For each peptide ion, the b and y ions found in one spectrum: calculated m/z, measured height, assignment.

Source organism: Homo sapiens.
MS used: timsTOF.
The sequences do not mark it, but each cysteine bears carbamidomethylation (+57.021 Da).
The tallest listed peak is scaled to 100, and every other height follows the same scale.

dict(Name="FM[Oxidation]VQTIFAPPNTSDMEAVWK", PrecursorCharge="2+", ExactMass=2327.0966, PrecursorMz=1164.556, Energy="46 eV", masses=[333.19, 394.18, 503.30, 522.24, 623.29, 632.34, 736.37, 883.44, 954.48, 1051.53, 1277.58, 1374.64, 1445.67, 1592.74], heights=[42, 33, 58, 31, 38, 18, 100, 38, 41, 47, 26, 63, 25, 23], label=["y2", "b3", "y4", "b4", "b5", "y5", "b6", "b7", "b8", "b9", "y11", "y12", "y13", "y14"])

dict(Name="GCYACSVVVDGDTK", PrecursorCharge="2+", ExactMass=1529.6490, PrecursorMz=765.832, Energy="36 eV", masses=[535.24, 634.30, 733.37, 919.47, 1079.50, 1150.54], heights=[51, 36, 43, 60, 100, 61], label=["y5", "y6", "y7", "y9", "y10", "y11"])

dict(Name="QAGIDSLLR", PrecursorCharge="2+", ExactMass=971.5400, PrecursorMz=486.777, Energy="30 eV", masses=[288.20, 401.29, 488.32, 603.35, 716.43, 773.45, 844.49], heights=[61, 56, 61, 58, 65, 76, 100], label=["y2", "y3", "y4", "y5", "y6", "y7", "y8"])

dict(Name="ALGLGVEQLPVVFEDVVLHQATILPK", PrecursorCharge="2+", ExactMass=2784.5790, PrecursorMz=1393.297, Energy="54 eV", masses=[357.25, 412.26, 640.37, 642.42, 768.43, 770.48, 881.51, 907.54, 1218.76], heights=[100, 95, 79, 65, 34, 58, 86, 64, 70], label=["y3", "b5", "b7", "y6", "b8", "y7", "b9", "y8", "y11"])

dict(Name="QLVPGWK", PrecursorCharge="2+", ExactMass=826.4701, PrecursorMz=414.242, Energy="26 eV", masses=[333.19, 390.21, 487.27, 586.33, 681.37, 699.42], heights=[15, 41, 100, 38, 40, 31], label=["y2", "y3", "y4", "y5", "b6", "y6"])

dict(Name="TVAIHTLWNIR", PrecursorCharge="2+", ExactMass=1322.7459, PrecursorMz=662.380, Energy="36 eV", masses=[201.12, 272.16, 385.24, 402.25, 522.30, 588.33, 623.35, 701.41, 802.46, 922.51, 939.52, 1052.60, 1123.64, 1149.64], heights=[37, 34, 24, 27, 36, 33, 39, 24, 100, 12, 67, 13, 12, 14], label=["b2", "b3", "b4", "y3", "b5", "y4", "b6", "y5", "y6", "b8", "y7", "y8", "y9", "b10"])

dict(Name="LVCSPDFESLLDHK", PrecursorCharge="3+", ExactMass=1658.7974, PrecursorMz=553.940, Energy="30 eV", masses=[284.17, 373.19, 399.20, 460.22, 494.76, 512.28, 552.27, 600.80, 625.37, 644.31, 672.30, 712.40, 724.33, 757.35, 773.86, 819.37, 841.44, 948.41, 988.51, 1103.54, 1200.59, 1287.62], heights=[88, 66, 40, 39, 89, 32, 60, 34, 37, 100, 27, 29, 73, 34, 50, 40, 37, 38, 36, 24, 54, 46], label=["y2", "b3", "y3", "b4", "y8^2+", "y4", "y9^2+", "y10^2+", "y5", "y11^2+", "b6", "y6", "y12^2+", "b13^2+", "y13^2+", "b7", "y7", "b8", "y8", "y9", "y10", "y11"])

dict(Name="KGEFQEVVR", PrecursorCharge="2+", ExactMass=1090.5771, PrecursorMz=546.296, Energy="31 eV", masses=[274.19, 315.17, 373.26, 462.23, 502.30, 590.29, 630.36, 719.34, 777.43, 818.40, 906.47, 917.47, 963.49], heights=[39, 64, 41, 30, 17, 25, 70, 16, 100, 21, 61, 16, 81], label=["y2", "b3", "y3", "b4", "y4", "b5", "y5", "b6", "y6", "b7", "y7", "b8", "y8"])

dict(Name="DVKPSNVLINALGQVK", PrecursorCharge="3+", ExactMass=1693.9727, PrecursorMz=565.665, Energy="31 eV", masses=[343.20, 370.70, 427.24, 431.26, 483.78, 527.28, 544.35, 615.38, 628.37, 641.33, 725.41, 729.43, 740.39, 842.51, 853.48, 955.59, 966.56, 1080.60, 1151.64], heights=[46, 48, 27, 68, 63, 40, 36, 38, 33, 100, 35, 71, 57, 71, 50, 40, 35, 40, 26], label=["b3", "b7^2+", "b8^2+", "y4", "b9^2+", "b5", "y5", "y6", "y12^2+", "b6", "b14^2+", "y7", "b7", "y8", "b8", "y9", "b9", "b10", "b11"])

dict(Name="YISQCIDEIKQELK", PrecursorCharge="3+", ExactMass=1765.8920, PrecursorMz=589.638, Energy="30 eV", masses=[260.20, 277.15, 364.19, 389.24, 444.26, 492.25, 501.78, 517.30, 558.32, 625.81, 638.33, 645.39, 652.28, 702.36, 745.88, 758.48, 802.42, 810.90, 880.39, 887.52, 1002.55, 1009.43, 1115.63, 1250.61, 1275.66], heights=[79, 25, 26, 28, 33, 51, 12, 25, 35, 65, 95, 34, 17, 37, 100, 20, 19, 17, 26, 13, 29, 17, 41, 17, 12], label=["y2", "b2", "b3", "y3", "y7^2+", "b4", "y8^2+", "y4", "y9^2+", "b10^2+", "y10^2+", "y5", "b5", "y11^2+", "y12^2+", "y6", "y13^2+", "b13^2+", "b7", "y7", "y8", "b8", "y9", "b10", "y10"])

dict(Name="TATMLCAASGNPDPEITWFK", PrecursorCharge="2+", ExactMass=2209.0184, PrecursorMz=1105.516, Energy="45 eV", masses=[294.18, 480.26, 581.31, 678.29, 749.33, 820.37, 964.42, 1078.47, 1132.57, 1303.63, 1461.70, 1692.77], heights=[84, 75, 100, 53, 59, 29, 41, 31, 58, 62, 37, 85], label=["y2", "y3", "y4", "b6", "b7", "b8", "b10", "b11", "y9", "y11", "y13", "y15"])

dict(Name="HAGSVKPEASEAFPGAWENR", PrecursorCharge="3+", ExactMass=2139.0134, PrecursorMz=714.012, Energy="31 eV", masses=[403.71, 415.20, 439.23, 488.74, 580.32, 582.79, 656.32, 675.32, 704.85, 732.33, 732.34, 733.36, 806.42, 829.40, 966.47, 976.46, 1047.50, 1164.56, 1176.54, 1263.58], heights=[71, 96, 66, 64, 57, 64, 100, 87, 68, 48, 61, 38, 35, 74, 68, 39, 32, 53, 32, 33], label=["b8^2+", "y7^2+", "b9^2+", "y8^2+", "b6", "b12^2+", "b13^2+", "y5", "b14^2+", "y13^2+", "y6", "b15^2+", "b8", "y7", "y18^2+", "y8", "y9", "b12", "y10", "y11"])

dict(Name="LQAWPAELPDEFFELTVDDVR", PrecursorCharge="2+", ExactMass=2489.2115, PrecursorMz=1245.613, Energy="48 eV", masses=[242.15, 313.19, 499.27, 504.24, 603.31, 667.36, 796.40, 909.48, 1093.55, 1250.61, 1694.83], heights=[100, 69, 66, 49, 41, 34, 34, 43, 69, 51, 46], label=["b2", "b3", "b4", "y4", "y5", "b6", "b7", "b8", "y9", "b11", "y14"])